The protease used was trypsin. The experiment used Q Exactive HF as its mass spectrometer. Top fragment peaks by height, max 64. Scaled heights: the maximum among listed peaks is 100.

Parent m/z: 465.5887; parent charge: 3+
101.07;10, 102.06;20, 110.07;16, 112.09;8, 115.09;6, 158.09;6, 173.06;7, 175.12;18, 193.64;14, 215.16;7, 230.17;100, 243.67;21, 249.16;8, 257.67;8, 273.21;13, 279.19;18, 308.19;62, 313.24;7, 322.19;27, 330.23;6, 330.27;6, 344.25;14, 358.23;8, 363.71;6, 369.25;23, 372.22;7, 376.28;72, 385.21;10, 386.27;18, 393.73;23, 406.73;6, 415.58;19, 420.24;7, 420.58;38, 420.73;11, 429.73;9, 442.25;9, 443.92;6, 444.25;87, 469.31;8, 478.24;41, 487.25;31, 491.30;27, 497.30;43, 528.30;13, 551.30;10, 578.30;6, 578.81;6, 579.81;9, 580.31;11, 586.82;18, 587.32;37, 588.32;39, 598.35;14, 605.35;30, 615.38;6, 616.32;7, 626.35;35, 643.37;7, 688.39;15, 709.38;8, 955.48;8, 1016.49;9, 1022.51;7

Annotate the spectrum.
101.07 -> imm(Q); 102.06 -> imm(E); 112.09 -> imm(R-NH3); 193.64 -> b1++; 230.17 -> intact tag; 249.16 -> b2-NH3++; 257.67 -> b2++; 322.19 -> b3++; 376.28 -> y1+; 386.27 -> b1+; 444.25 -> precursor-CH4SO+++; 491.30 -> y2+; 497.30 -> b2-NH3+; 588.32 -> y3-NH3+; 605.35 -> y3+; 615.38 -> a3+; 626.35 -> b3-NH3+; 643.37 -> b3+; 688.39 -> y4-CH4SO+; 955.48 -> b6-CH4SO+

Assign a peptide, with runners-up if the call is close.
(+229.16)-RQEM(+15.99)NDK(+229.16)
Assignment confidence: high

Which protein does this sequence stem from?
Spectrin beta chain, erythrocytic (Sptb, P15508), residues 1982 to 1988.

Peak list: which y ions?
y1, y2 and y3.